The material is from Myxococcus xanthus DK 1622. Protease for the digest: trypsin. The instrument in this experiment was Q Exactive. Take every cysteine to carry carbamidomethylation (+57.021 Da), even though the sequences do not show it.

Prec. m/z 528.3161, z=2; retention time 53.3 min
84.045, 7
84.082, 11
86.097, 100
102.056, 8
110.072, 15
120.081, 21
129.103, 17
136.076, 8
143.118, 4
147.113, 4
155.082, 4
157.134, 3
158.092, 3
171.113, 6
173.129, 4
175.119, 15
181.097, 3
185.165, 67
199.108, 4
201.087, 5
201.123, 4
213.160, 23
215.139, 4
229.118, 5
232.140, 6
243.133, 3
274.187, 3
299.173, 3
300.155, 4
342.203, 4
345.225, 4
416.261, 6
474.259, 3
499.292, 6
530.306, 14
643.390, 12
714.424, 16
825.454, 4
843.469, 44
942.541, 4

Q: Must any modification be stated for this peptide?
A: No, none to report.

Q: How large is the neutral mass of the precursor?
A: Mass (neutral) 1054.618 Da, computed as (m/z − 1.00728) × 2.

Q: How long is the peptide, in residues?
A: 10 residues.

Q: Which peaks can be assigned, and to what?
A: 175.119 [y1 +R], 232.140 [y2 +G], 345.225 [y3 +L], 416.261 [y4 +A], 530.306 [y5 +N], 643.390 [y6 +L], 714.424 [y7 +A], 843.469 [y8 +E], 942.541 [y9 +V], 213.160 [b2 +LV], 342.203 [b3 +E], 158.092 [y1-NH3], 825.454 [y8-H2O], 185.165 [a2], 143.118 [int(LG-CO)], 171.113 [int(LG)], 201.087 [int(EA)], 201.123 [int(VE-CO)], 229.118 [int(VE)], 299.173 [int(ALN)], 300.155 [int(VEA)], 84.045 [E-H2O immonium], 86.097 [L/I immonium], 102.056 [E immonium]

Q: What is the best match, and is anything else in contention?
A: LVEALNALGR
Confidence: almost certain, 99%
Close rivals: none close

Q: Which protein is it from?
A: argininosuccinate synthase (argG, Q1D261), residues 239 to 248.

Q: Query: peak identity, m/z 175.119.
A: What appears at m/z 175.119 is y1, namely the last residue (R), charge 1+.

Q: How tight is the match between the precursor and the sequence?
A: The calculated m/z equals 528.3140; accordingly, the error equals +3.9 ppm.

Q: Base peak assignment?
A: The m/z 86.097 peak is L/I immonium, meaning the immonium ion of leucine or isoleucine.